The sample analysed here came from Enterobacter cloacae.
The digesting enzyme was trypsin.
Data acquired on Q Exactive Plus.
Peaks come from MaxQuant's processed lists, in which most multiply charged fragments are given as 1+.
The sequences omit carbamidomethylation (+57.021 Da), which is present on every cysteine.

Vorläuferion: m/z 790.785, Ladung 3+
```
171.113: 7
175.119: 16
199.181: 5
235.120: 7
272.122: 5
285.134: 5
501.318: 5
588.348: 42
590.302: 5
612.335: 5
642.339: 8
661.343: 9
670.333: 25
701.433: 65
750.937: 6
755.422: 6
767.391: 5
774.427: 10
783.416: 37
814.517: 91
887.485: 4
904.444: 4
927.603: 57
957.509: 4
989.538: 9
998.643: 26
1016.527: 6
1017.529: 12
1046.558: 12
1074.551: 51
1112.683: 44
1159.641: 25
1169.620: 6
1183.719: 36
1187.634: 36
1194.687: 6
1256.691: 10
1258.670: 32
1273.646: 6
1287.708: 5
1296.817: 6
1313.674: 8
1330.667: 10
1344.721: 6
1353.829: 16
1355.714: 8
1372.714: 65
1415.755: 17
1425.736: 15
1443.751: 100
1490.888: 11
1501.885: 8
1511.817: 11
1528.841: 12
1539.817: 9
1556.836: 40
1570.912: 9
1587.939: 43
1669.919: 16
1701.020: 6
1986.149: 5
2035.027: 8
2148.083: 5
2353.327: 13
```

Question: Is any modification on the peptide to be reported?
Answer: No, none.

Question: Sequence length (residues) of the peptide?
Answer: Length: 22 residues.

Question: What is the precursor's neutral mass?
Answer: The value is 2369.333 Da, the product of (m/z − 1.00728) and 3.

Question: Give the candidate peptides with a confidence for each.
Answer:
1. LGSQFHIPHGLANALLISNVIR | 99%

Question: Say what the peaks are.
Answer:
- 175.119: y1+
- 501.318: y4+
- 588.348: y5+
- 701.433: y6+
- 814.517: y7+
- 927.603: y8+
- 998.643: y9+
- 1112.683: y10+
- 1183.719: y11+
- 1353.829: y13+
- 1490.888: y14+
- 1587.939: y15+
- 1701.020: y16+
- 171.113: b2+
- 670.333: b6+
- 783.416: b7+
- 1017.529: b9+
- 1074.551: b10+
- 1187.634: b11+
- 1258.670: b12+
- 1372.714: b13+
- 1443.751: b14+
- 1556.836: b15+
- 1669.919: b16+
- 1570.912: y15-NH3+
- 1169.620: b11-H2O+
- 1425.736: b14-H2O+
- 1539.817: b15-NH3+
- 642.339: a6+
- 755.422: a7+
- 989.538: a9+
- 1046.558: a10+
- 1159.641: a11+
- 1344.721: a13+
- 1415.755: a14+
- 1528.841: a15+
- 235.120: int PH
- 285.134: int FH
- 590.302: int PHGLAN

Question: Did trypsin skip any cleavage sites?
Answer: There are none.

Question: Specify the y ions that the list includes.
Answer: y1, y4, y5, y6, y7, y8, y9, y10, y11, y13, y14, y15 and y16.